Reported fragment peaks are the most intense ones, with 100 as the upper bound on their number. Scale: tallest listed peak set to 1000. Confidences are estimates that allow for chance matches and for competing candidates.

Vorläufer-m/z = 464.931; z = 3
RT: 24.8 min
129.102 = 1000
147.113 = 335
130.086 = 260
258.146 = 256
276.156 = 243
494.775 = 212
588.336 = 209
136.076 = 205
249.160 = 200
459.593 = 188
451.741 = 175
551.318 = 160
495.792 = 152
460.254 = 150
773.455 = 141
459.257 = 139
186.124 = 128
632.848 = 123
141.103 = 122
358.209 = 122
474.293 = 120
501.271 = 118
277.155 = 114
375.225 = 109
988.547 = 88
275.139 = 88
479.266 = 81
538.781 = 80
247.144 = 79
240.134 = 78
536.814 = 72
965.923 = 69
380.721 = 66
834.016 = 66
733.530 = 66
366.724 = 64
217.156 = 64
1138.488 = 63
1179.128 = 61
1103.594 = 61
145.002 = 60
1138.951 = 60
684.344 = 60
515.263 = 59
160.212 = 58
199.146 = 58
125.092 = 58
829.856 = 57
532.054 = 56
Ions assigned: y1 +K 147.113, y2 +E 276.156, y3 +V 375.225, y4 +V 474.293, y5 +N 588.336, y6 +K[Carbamidomethyl] 773.455, y8 +SQ 988.547, y8²⁺ 494.775, y9²⁺ +L 551.318, y10²⁺ +Y 632.848, b7²⁺ 460.254, y1-H2O 129.102, y1-NH3 130.086, y2-H2O 258.146, b2-NH3 275.139, b7-NH3²⁺ 451.741, b8-NH3²⁺ 501.271, p-NH3³⁺ 459.257, internal VV 199.146, internal YL-CO 249.160, internal YL 277.155, imm Y 136.076, p-NH3³⁺ iso1 459.593
Candidate: KYLSQK[Carbamidomethyl]NVVEK (90%)
Modified residues: carbamidomethylation on K6
Chemical formula: C62H105N17O19
Calculated mass: 1391.7773 Da
Measured neutral mass: 1391.771 Da
Residues the ladder does not order: S4-Q5

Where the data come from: Proteins were subjected to digestion with trypsin. Fragmentation was carried out by HCD, with Orbitrap Exploris 480 as the instrument.